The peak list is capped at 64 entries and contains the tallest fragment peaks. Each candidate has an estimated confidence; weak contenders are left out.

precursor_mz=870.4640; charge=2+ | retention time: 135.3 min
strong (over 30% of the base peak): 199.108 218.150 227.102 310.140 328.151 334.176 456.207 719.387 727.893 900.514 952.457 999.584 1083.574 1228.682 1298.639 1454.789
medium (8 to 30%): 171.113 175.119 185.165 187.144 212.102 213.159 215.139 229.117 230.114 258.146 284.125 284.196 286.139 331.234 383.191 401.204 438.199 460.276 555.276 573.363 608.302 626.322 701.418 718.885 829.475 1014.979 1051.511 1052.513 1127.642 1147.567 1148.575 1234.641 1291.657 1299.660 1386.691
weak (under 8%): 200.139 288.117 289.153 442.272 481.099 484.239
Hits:
#1 DGLPETQVAQQLELAK (prob. 99%)
Molecular formula: C75H126N20O27
Precursor error: +1.9 ppm
Source protein: Cytochrome c domain-containing protein (PA5248, Q9HTU6)
Residues: 337-352
Taxon: Pseudomonas aeruginosa
Measured neutral mass: 1738.913 Da
Marked peaks: [(900.514, "y8"), (227.102, "internal PE"), (727.893, "y13^2"), (1228.682, "y11"), (999.584, "y9"), (1454.789, "y13"), (199.108, "internal PE-CO"), (456.207, "internal PETQ"), (719.387, "y13-NH3^2"), (218.150, "y2"), (328.151, "internal PET"), (310.140, "internal PET-H2O"), (286.139, "b3"), (718.885, "y13-H2O^2"), (555.276, "internal PETQV"), (829.475, "y7"), (573.363, "y5"), (460.276, "y4"), (331.234, "y3"), (383.191, "b4"), (258.146, "a3"), (230.114, "internal TQ"), (1127.642, "y10"), (701.418, "y6"), (212.102, "internal TQ-H2O"), (171.113, "internal GL"), (442.272, "y4-H2O"), (200.139, "y2-H2O")]

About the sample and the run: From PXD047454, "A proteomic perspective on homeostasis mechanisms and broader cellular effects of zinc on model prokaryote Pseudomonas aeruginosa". The origin of the sample is Pseudomonas aeruginosa PAO1. The sample: material: cells; medium: M9 minimal medium; time: 16 h (mid-log phase). The digest was prepared with trypsin. The mass spectrometer used for acquisition was Q Exactive.